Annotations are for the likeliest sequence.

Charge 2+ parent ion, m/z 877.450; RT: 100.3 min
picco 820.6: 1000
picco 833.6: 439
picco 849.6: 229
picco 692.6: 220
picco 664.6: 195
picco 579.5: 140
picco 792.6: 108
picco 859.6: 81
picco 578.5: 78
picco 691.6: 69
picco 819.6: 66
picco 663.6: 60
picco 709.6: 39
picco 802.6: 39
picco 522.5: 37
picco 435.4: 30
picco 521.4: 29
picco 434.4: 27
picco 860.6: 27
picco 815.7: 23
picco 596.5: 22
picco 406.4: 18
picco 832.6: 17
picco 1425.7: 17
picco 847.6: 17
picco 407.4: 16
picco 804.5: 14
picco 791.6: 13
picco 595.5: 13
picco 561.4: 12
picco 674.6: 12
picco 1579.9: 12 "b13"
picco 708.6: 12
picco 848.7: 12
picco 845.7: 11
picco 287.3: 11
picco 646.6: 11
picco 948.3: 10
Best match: (tmt)-VSQSFGLQTASEDR (tentative)

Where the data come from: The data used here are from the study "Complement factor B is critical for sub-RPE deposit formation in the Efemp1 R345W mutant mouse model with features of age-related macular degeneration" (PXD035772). Taxonomy: Mus musculus. Proteolysis: trypsin. Spectra were recorded on Orbitrap Fusion Lumos using CID fragmentation. Fragment masses are of low resolution, good to about 0.5 m/z.